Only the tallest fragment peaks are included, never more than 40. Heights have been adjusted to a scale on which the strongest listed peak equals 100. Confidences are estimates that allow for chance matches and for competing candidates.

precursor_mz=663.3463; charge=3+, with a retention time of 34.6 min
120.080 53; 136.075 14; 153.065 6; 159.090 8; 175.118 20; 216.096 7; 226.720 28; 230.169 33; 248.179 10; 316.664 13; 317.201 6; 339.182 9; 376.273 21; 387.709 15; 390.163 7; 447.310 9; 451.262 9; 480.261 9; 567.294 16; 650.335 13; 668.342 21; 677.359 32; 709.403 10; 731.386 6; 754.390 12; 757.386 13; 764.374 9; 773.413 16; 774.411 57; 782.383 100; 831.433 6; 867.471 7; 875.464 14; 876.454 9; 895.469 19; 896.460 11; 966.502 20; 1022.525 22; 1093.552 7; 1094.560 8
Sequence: [TMT6plex]-SYSTNLAFTPPEYLR
Est. probability: 99%
Lower-ranked matches: none close
Precursor error: -4.2 ppm
Backbone bonds with an ion: 12 of 14
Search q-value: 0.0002
Residues the ladder does not order: P11-E12, Y13-L14
Ions assigned: {"120.080": "imm F", "136.075": "imm Y", "175.118": "y1", "216.096": "internal TN", "230.169": "whole tag", "317.201": "b1", "339.182": "y5++", "387.709": "y6++", "390.163": "internal PEY", "451.262": "y3", "480.261": "b2", "567.294": "b3", "650.335": "b4-H2O", "668.342": "b4", "677.359": "y5", "754.390": "a5", "757.386": "y6-NH3", "764.374": "b5-H2O", "774.411": "y6", "782.383": "b5", "867.471": "a6", "875.464": "y7", "876.454": "y7 13C", "895.469": "b6", "896.460": "b6 13C", "966.502": "b7", "1022.525": "y8", "1093.552": "y9", "1094.560": "y9 13C"}

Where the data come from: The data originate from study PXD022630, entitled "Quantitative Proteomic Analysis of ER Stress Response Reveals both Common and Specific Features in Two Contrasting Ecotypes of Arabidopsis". Sample species: Arabidopsis thaliana. Experimental condition: material: whole seedlings. Proteolysis: trypsin. The spectra come from Q Exactive, and fragmentation was by HCD.